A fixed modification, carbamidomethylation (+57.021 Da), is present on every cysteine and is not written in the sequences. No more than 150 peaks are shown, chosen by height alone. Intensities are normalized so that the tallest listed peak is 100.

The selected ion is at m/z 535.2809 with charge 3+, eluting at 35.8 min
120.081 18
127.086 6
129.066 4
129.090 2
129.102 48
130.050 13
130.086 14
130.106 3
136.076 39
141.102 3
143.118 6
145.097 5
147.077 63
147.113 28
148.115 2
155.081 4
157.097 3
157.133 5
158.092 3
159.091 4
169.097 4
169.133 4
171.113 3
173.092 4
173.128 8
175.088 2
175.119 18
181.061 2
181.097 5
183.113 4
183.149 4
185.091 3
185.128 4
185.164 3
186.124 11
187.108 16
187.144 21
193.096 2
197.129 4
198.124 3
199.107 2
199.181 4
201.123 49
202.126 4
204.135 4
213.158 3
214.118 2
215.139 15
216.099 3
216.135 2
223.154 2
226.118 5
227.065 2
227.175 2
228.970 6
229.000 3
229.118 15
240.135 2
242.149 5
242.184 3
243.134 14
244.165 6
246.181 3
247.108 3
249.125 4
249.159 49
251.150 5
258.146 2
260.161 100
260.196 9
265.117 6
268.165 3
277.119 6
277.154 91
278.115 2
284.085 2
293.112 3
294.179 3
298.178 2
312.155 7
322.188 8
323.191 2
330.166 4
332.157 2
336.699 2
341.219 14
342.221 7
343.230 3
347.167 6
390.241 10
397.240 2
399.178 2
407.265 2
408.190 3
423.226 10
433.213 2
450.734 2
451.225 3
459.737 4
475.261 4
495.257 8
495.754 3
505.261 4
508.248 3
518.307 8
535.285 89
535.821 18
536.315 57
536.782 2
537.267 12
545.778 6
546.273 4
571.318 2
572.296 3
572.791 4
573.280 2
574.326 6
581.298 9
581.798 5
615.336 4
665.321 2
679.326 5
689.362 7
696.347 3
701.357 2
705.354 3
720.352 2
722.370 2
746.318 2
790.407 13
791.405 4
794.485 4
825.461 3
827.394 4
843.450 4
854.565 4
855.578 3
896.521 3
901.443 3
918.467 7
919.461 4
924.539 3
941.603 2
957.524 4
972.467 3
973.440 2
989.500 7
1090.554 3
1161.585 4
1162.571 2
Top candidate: DLTIATAQTDVKGDR
P(correct): 80%
Also possible: DLTLATAQTDVKGDR 15%
Annotation, taking the likeliest candidate:
- y1-NH3, 158.09
- y1, 175.12
- a2, 201.12
- a2+i, 202.13
- b2, 229.12
- b3-H2O, 312.16
- b3, 330.17
- y3, 347.17
- y8-H2O²⁺, 450.73
- y8-NH3²⁺, 451.23
- y8²⁺, 459.74
- y4, 475.26
- y9²⁺, 495.26
- precursor³⁺, 535.29
- y10-NH3²⁺, 537.27
- y10²⁺, 545.78
- y11-H2O²⁺, 572.30
- y11-NH3²⁺, 572.79
- y5, 574.33
- y11²⁺, 581.30
- y11²⁺+i, 581.80
- b6, 615.34
- y6, 689.36
- y7, 790.41
- y7+i, 791.41
- y8-NH3, 901.44
- y8, 918.47
- y9-NH3, 972.47
- y9, 989.50
- y10, 1090.55
- y11, 1161.59

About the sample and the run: The sample: organism: Metallosphaera javensis and Candidatus Micrarchaeota ARM-1; material: whole cells; treatment: co-culture with symbiont ARM-1. Digested with trypsin. Spectra were recorded on Orbitrap Exploris 480 using HCD fragmentation.